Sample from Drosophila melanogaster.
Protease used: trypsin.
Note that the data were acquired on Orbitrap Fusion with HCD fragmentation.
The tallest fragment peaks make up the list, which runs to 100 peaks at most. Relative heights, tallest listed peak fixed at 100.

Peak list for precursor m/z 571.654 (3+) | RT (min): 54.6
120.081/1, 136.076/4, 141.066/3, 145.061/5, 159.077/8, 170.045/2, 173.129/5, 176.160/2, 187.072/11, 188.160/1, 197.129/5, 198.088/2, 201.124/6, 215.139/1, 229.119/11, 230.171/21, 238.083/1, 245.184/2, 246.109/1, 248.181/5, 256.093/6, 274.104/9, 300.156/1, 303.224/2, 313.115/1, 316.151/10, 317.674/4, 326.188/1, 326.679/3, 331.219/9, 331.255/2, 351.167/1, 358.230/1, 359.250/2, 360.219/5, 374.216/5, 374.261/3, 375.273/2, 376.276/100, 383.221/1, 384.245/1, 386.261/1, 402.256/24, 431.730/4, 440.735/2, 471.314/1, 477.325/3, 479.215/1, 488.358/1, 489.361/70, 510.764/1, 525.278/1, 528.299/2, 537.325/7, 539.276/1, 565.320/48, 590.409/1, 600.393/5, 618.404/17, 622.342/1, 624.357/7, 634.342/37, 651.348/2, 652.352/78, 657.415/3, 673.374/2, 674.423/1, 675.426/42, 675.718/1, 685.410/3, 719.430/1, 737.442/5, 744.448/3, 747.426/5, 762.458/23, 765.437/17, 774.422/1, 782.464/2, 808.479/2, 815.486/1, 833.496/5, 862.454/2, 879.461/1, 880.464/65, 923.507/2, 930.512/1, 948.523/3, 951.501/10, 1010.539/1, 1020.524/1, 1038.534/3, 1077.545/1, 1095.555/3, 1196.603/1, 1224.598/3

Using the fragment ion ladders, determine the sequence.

Converting the precursor at m/z 571.654 (3+) to neutral mass gives 1711.940 Da.

Series: y; read from: C-terminus; start: water plus a proton (19.018):
y1 376.276: +357.258 = K(+229.16)
y2 489.361: +113.085 = L/I
y3 618.404: +129.043 = E
y4 675.426: +57.022 = G
y5 762.458: +87.032 = S
y6 833.496: +71.038 = A
y7 948.523: +115.027 = D
How far from the last y ion to MH+? 764.42 = a stretch of undetermined residues

b-ion ladder, read starting at the N-terminus, from a single proton (1.007):
b1 331.219: +330.212 = T with the terminal +229.16
b2 402.256: +71.037 = A
b3 565.320: +163.064 = Y
b4 652.352: +87.032 = S
b5 765.437: +113.085 = L/I
b6 880.464: +115.027 = D
b7 951.501: +71.037 = A
b8 1038.534: +87.033 = S
b9 1095.555: +57.021 = G
b10 1224.598: +129.043 = E
Delta mass, final b ion to full peptide (MH+ minus water): 470.34 = possibly K(+229.16) + L/I (order not shown)

The match is (tmt)-TAYSLDASGEIK(tmt) (calculated mass 1711.940 Da). These steps cannot tell L from I.

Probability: 99%
Annotation:
136.076  immonium Y
141.066  AS-18 internal
145.061  SG internal
159.077  AS internal
173.129  SL-28 internal
187.072  DA internal
201.124  SL internal
229.119  LD internal
230.171  intact tag
245.184  y2^2
256.093  DAS-18 internal
274.104  DAS internal
300.156  LDA internal
303.224  a1
316.151  SLD internal
331.219  b1
359.250  y1-17
374.261  a2
376.276  y1
384.245  b2-18
402.256  b2
479.215  YSLD internal
489.361  y2
537.325  a3
565.320  b3
600.393  y3-18
618.404  y3
624.357  a4
634.342  b4-18
652.352  b4
657.415  y4-18
675.426  y4
737.442  a5
744.448  y5-18
747.426  b5-18
762.458  y5
765.437  b5
815.486  y6-18
833.496  y6
862.454  b6-18
880.464  b6
923.507  a7
930.512  y7-18
948.523  y7
951.501  b7
1010.539  a8
1020.524  b8-18
1038.534  b8
1077.545  b9-18
1095.555  b9
1196.603  a10
1224.598  b10